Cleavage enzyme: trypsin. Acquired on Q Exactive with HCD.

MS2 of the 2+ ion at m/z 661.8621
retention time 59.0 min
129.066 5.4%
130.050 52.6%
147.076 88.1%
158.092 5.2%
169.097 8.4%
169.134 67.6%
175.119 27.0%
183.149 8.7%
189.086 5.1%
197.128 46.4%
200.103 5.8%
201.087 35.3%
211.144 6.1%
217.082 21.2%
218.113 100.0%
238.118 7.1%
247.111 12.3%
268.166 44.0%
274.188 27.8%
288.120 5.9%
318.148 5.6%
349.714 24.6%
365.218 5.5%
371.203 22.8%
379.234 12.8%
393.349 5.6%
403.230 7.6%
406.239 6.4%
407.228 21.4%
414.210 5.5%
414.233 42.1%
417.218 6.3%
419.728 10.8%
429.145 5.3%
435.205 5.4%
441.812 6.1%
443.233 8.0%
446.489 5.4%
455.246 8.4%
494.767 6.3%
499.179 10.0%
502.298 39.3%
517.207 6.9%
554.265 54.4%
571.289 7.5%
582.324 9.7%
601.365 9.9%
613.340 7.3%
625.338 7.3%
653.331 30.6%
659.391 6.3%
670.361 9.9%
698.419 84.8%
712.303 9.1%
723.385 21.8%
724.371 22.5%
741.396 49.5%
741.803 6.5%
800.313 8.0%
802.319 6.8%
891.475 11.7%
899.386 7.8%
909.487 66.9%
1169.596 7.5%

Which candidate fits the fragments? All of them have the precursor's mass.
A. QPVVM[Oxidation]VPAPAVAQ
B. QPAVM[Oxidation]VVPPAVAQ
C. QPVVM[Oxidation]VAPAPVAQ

QPVVM[Oxidation]VAPAPVAQ, choice C. Matched b and y ions by option: 4 for A, 4 for B and 8 for C.

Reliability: firm
Ion assignments:
y(1)-H2O 129.066
y(1)-NH3 130.050
y(1) 147.076
int(AP) 169.097
int(PV-CO) 169.134
int(PV) 197.128
y(2)-H2O 200.103
y(2)-NH3 201.087
y(2) 218.113
int(VM[Oxidation]) 247.111
int(VAP) 268.166
int(M[Oxidation]VA) 318.148
int(PAPV) 365.218
b(4)-NH3 407.228
y(4) 414.233
int(VM[Oxidation]VA) 417.218
int(PVVM[Oxidation]) 443.233
b(5)-NH3 554.265
b(5) 571.289
y(6) 582.324
int(PVVM[Oxidation]VA) 613.340
b(6)-NH3 653.331
b(6) 670.361
b(7)-H2O 723.385
b(7)-NH3 724.371
b(7) 741.396
b(9)-H2O 891.475
b(9) 909.487